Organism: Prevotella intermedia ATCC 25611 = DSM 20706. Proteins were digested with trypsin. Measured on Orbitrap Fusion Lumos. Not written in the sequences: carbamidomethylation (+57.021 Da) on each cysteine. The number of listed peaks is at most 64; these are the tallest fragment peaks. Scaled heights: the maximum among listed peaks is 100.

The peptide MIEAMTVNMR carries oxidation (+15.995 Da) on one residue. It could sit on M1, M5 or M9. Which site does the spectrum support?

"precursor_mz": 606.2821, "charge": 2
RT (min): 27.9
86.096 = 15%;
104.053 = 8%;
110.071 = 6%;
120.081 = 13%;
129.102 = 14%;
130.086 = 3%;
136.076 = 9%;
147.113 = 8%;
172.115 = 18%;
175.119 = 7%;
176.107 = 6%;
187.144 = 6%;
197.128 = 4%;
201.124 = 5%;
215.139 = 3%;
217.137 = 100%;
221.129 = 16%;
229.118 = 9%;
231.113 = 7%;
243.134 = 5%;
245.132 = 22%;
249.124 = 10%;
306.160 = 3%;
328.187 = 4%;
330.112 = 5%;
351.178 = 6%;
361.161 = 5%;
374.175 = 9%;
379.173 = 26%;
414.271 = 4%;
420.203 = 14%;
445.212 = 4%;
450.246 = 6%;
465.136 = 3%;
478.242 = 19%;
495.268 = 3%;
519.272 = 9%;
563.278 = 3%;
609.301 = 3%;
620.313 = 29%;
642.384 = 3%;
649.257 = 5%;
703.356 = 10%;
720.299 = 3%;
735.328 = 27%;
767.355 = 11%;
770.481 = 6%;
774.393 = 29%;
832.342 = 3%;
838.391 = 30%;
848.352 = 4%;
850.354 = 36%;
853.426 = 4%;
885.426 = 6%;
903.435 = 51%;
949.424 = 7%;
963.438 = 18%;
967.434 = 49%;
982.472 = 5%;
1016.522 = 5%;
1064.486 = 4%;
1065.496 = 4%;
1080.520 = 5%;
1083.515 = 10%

MIEAM(ox)TVNMR, with M5 as the site. The signal assigned to b2 at 245.132, y7 at 838.391 and y8 at 967.434 is compatible with M5 and not with M1. For y3 at 420.203, y4 at 519.272 and y5 at 620.313, M5 gives a match and placement on M9 gives none.

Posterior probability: 99%
Marked peaks:
86.10,Imm-L/I
104.05,Imm-M
175.12,y1
201.12,internal-TV
215.14,internal-IE-CO
217.14,a2
243.13,internal-IE
245.13,b2
306.16,y2
374.18,b3
420.20,y3
445.21,b4
519.27,y4
620.31,y5
703.36,y6-CH4SO
767.36,y6
774.39,y7-CH4SO
838.39,y7
903.44,y8-CH4SO
949.42,y8-H2O
967.43,y8
1016.52,y9-CH4SO
1080.52,y9
Probable second peptide in the scan: FTIDDGTGTER (2+), giving b2 249.12, y5 563.28, y7 735.33, y8 850.35, y9 963.44, y10 1064.49